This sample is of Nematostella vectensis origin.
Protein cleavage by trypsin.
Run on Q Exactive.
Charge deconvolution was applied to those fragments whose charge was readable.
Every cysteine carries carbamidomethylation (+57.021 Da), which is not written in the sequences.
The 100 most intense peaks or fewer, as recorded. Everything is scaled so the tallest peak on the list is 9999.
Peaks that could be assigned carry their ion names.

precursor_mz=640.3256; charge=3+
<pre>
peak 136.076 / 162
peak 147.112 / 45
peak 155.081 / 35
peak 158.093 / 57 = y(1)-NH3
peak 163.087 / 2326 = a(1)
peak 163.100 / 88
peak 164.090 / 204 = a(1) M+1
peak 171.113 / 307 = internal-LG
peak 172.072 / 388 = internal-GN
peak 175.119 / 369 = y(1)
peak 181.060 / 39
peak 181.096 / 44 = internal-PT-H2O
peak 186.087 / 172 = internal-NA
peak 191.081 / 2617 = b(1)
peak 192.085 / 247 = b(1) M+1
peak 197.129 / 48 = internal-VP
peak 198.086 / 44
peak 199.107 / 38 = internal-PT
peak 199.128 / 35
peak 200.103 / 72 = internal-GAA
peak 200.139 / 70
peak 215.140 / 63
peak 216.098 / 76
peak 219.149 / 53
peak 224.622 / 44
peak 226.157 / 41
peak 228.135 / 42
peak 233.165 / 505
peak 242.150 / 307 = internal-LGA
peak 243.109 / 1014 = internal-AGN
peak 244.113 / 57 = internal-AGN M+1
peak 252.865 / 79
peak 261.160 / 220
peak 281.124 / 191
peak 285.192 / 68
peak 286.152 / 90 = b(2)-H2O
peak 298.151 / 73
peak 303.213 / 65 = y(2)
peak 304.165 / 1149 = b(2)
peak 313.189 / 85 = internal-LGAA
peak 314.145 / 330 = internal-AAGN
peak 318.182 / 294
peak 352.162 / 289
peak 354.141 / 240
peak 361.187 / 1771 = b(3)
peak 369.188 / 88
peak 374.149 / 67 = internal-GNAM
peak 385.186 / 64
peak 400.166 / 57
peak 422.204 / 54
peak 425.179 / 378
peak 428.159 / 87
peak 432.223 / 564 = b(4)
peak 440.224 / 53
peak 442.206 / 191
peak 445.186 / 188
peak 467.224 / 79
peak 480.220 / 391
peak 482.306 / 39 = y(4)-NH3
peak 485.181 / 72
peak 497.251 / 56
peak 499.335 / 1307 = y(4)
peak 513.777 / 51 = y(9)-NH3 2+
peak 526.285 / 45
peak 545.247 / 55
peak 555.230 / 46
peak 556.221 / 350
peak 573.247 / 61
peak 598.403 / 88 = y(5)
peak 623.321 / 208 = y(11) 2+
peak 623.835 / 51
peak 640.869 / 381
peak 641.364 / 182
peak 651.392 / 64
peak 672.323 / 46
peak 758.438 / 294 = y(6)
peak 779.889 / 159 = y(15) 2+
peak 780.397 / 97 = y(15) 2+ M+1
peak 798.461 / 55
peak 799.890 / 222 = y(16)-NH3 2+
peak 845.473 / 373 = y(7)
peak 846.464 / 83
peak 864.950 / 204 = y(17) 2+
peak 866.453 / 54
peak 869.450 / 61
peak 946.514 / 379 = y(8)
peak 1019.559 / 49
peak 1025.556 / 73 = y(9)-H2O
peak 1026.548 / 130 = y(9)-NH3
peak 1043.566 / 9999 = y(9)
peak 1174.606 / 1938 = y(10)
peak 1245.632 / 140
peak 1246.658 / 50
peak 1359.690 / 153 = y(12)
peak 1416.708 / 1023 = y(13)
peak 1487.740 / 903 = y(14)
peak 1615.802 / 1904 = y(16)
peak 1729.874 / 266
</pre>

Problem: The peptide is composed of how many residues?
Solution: Length: 18 residues.

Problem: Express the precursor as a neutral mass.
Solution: Taking the proton mass 1.00728 off the m/z and then multiplying by 3 gives 1917.955 Da.

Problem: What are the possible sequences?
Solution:
- (carb)-FLGAAGNAMPTSCVPVKR (fairly high)

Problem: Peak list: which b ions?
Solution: b1, b2, b3 and b4.

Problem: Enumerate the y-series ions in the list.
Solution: y1, y2, y4, y5, y6, y7, y8, y9, y10, y11, y12, y13, y14, y15, y16 and y17.

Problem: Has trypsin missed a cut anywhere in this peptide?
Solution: The chain stayed uncut after K17, which makes 1.

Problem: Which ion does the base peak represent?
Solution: m/z 1043.566 corresponds to y(9), i.e. the last 9 residues (PTSCVPVKR), charge 1+.